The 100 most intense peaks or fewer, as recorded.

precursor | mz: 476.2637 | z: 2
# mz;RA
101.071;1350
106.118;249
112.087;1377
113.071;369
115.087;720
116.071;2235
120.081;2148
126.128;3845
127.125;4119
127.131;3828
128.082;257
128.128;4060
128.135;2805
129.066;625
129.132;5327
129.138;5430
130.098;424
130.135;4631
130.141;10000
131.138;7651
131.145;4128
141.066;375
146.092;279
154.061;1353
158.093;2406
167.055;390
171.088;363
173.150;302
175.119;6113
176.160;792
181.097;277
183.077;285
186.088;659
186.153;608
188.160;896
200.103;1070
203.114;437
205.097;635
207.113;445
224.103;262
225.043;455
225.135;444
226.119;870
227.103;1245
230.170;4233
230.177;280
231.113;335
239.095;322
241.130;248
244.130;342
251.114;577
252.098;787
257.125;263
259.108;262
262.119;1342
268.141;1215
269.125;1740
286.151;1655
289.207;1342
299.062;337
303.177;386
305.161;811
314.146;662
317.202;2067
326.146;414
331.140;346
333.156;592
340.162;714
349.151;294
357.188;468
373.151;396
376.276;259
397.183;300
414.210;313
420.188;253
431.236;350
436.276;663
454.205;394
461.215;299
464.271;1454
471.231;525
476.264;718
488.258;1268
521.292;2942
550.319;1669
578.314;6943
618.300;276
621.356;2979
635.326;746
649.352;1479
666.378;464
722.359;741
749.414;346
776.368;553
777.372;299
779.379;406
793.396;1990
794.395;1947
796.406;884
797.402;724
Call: [+229.1629]-SFGGAQR 0.99
Mods: a TMT 6/10/11-plex tag on the N-terminus
Elemental formula: C38[13C]4H67N12[15N]O12
Share of listed intensity explained: 76%
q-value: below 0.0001
Protein: Zinc-finger protein at 72D, isoform B (Zn72D, Q86BI3)
Position in protein: 460-466
Taxon: Drosophila melanogaster
Residues whose order the peaks leave open: none
Interpreted peaks: 175.119 -> y1 | 303.177 -> y2 | 431.236 -> y4 | 488.258 -> y5 | 635.326 -> y6 | 317.202 -> b1 | 464.271 -> b2 | 521.292 -> b3 | 578.314 -> b4 | 649.352 -> b5 | 158.093 -> y1-NH3 | 286.151 -> y2-NH3 | 357.188 -> y3-NH3 | 414.210 -> y4-NH3 | 471.231 -> y5-NH3 | 618.300 -> y6-NH3 | 289.207 -> a1 | 436.276 -> a2 | 550.319 -> a4 | 621.356 -> a5 | 476.264 -> precursor++ | 129.066 -> int GA | 186.088 -> int GGA | 200.103 -> int AQ | 205.097 -> int FG | 257.125 -> int GAQ | 262.119 -> int FGG | 314.146 -> int GGAQ | 333.156 -> int FGGA | 101.071 -> imm. Q | 112.087 -> imm. R-NH3 | 120.081 -> imm. F | 230.170 -> intact tag | 126.128 -> reporter ion | 127.125 -> reporter ion | 127.131 -> reporter ion | 128.128 -> reporter ion | 128.135 -> reporter ion | 129.132 -> reporter ion | 129.138 -> reporter ion | 130.135 -> reporter ion | 130.141 -> reporter ion | 131.138 -> reporter ion | 131.145 -> reporter ion

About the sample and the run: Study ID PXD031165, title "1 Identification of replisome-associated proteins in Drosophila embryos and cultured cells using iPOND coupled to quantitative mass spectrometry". Organism: Drosophila melanogaster. Conditions of this sample: material: whole embryos; time: 3-5 h after egg laying (post-MZT); extract: iPOND streptavidin pull-down of EdU-labelled nascent chromatin; multiplexed conditions: EdU pulse and thymidine chase replicates. Peptides were generated by digestion with trypsin. Peptides were fragmented with HCD.